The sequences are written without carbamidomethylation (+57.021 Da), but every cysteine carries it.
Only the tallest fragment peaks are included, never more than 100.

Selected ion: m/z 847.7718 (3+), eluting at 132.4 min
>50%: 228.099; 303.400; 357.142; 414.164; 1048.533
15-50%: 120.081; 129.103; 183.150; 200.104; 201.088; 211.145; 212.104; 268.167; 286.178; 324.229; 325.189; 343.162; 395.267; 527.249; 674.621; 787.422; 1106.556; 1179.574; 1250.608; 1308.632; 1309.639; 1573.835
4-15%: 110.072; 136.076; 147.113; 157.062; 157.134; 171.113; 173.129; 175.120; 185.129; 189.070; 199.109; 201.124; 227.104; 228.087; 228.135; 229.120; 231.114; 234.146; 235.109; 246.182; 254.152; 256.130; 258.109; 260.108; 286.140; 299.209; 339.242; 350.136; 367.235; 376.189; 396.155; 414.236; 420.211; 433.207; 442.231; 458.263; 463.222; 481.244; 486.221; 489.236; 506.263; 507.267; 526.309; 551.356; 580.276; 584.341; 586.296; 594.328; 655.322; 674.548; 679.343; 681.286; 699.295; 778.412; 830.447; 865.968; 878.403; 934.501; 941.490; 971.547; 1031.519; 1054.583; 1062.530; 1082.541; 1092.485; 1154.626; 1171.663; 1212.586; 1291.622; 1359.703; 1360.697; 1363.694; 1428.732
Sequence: (+27.99)-GAAEGLDGLGVPIIAMPSTTNKGESK
Chance of being right: 0.90
Chemical formula: C108H181N29O39S
Theoretical neutral mass: 2540.2792 Da
Intensity explained: 48%
Backbone bonds with an ion: 14 of 25
Species: Drosophila melanogaster
Measured neutral mass: 2540.294 Da
Stretches of unproven order: G1-A2, D7-G8, L9-V11, P12-I13, P17-K22, G23-E24
Peak annotations: 147.11 -> y(1), 234.15 -> y(2), 420.21 -> y(4), 1048.53 -> y(10), 1179.57 -> y(11), 1250.61 -> y(12), 1363.69 -> y(13), 1573.84 -> y(15), 787.42 -> y(15)^2, 157.06 -> b(2), 228.10 -> b(3), 357.14 -> b(4), 414.16 -> b(5), 527.25 -> b(6), 699.30 -> b(8), 129.10 -> y(1)-H2O, 778.41 -> y(15)-H2O^2, 396.16 -> b(5)-H2O, 681.29 -> b(8)-H2O, 200.10 -> a(3), 228.14 -> int(GLG), 254.15 -> int(GVP), 258.11 -> int(AEG), 286.14 -> int(GLD), 324.23 -> int(PII), 343.16 -> int(GLDG), 367.24 -> int(LGVP), 395.27 -> int(PIIA), 526.31 -> int(PIIAM)

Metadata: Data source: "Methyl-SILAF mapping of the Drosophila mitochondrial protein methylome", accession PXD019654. Taxon: Drosophila melanogaster. The proteins underwent trypsin digestion. Peptide fragmentation: HCD.